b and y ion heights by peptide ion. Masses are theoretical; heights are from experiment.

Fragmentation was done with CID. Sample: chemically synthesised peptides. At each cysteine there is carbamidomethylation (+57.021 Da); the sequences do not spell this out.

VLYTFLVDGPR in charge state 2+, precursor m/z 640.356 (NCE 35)
```
1067.552 | 100 (y(9))
656.373 | 77 (y(6))
543.289 | 67 (y(5))
534.280 | 65 (y(9)++)
803.441 | 61 (y(7))
329.193 | 60 (y(3))
904.489 | 60 (y(8))
444.220 | 59 (y(4))
951.519 | 41 (b(8))
737.423 | 39 (b(6))
836.492 | 35 (b(7))
624.339 | 33 (b(5))
213.160 | 19 (b(2))
477.271 | 18 (b(4))
376.223 | 14 (b(3))
272.148 | 9 (y(5)++)
272.172 | 9 (y(2))
1008.540 | 8 (b(9))
590.822 | 3 (y(10)++)
1180.636 | 2 (y(10))
402.224 | 1 (y(7)++)
1105.593 | 1 (b(10))
```

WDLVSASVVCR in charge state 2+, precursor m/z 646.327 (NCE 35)
```
778.388 | 100 (y(7))
877.456 | 29 (y(8))
514.266 | 29 (b(4))
620.318 | 28 (y(5))
415.198 | 27 (b(3))
691.356 | 24 (y(6))
434.218 | 22 (y(3))
990.540 | 20 (y(9))
302.114 | 14 (b(2))
533.286 | 12 (y(4))
335.150 | 9 (y(2))
672.335 | 8 (b(6))
495.774 | 5 (y(9)++)
601.298 | 5 (b(5))
759.367 | 5 (b(7))
957.504 | 3 (b(9))
858.436 | 3 (b(8))
1117.535 | 3 (b(10))
1105.567 | 2 (y(10))
553.287 | 1 (y(10)++)
439.232 | 1 (y(8)++)
```

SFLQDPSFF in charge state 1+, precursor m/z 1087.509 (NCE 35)
```
922.430 | 100 (b(8))
497.239 | 61 (y(4))
612.266 | 26 (y(5))
853.409 | 16 (y(7))
775.362 | 16 (b(7))
740.325 | 11 (y(6))
591.277 | 11 (b(5))
688.330 | 5 (b(6))
313.155 | 3 (y(2))
348.192 | 2 (b(3))
476.250 | 1 (b(4))
400.187 | 1 (y(3))
1000.477 | 1 (y(8))
```

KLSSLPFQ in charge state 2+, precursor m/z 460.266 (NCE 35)
```
391.198 | 100 (y(3))
529.334 | 99 (b(5))
773.456 | 47 (b(7))
147.076 | 12 (y(1))
504.282 | 9 (y(4))
416.250 | 7 (b(4))
626.387 | 6 (b(6))
294.145 | 6 (y(2))
678.346 | 5 (y(6))
329.218 | 5 (b(3))
591.314 | 4 (y(5))
242.186 | 3 (b(2))
313.697 | 1 (b(6)++)
387.231 | 1 (b(7)++)
791.430 | 1 (y(7))
```